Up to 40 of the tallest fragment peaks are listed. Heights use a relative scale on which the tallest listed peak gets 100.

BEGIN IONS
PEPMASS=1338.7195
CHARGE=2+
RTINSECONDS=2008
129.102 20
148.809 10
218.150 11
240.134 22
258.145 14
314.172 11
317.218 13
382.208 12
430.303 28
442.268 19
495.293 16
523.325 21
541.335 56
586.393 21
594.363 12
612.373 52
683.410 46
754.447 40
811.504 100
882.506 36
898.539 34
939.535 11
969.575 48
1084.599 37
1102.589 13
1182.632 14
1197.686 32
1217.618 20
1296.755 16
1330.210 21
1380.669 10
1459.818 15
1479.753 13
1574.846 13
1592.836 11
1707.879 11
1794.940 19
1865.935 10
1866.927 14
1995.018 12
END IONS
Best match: AIEKVAAAQGYDYVIDASPGAGVLVAK
Match confidence: confident, 99%
Elemental formula: C121H194N30O38 | Theoretical neutral mass: 2675.4170 Da | Source protein: Outer membrane chaperone Skp (OmpH) (Celly_1948, F0RD69) | Residues: 129-155 | Taxon: Cellulophaga lytica | Neutral mass: 2675.424 Da | Order not shown by the fragments: A1-E3, P19-A21, G22-V23, A26-K27
Fragment matches:
- y(9), 811.504
- b(5), 541.335
- b(6), 612.373
- y(11), 969.575
- b(7), 683.410
- b(8), 754.447
- y(12), 1084.599
- b(9), 882.506
- y(10), 898.539
- y(13), 1197.686
- y(4), 430.303
- int. EK-H2O, 240.134
- b(5)-H2O, 523.325
- prec-NH3^2+, 1330.210
- y(6), 586.393
- b(12), 1217.618
- y(1)-H2O, 129.102
- b(4), 442.268
- y(18), 1794.940
- y(14), 1296.755
- int. PGAGVL, 495.293
- y(15), 1459.818
- int. EK, 258.145
- b(18) iso1, 1866.927
- b(11), 1102.589
- b(14), 1479.753
- y(16), 1574.846
- y(3), 317.218
- b(6)-H2O, 594.363
- int. PGAGV, 382.208
- b(15), 1592.836
- y(2), 218.150
- b(10), 939.535
- b(3), 314.172
- b(18), 1865.935

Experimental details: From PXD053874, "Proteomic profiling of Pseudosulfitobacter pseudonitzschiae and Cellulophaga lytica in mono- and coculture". Organisms in this study: Cellulophaga lytica and Pseudosulfitobacter pseudonitzschiae. The sample: material: cells from agar colonies; medium: RMAR agar (1.2% agar). The protease used was trypsin. Tandem mass spectra were obtained on Orbitrap Exploris 480 by means of HCD fragmentation.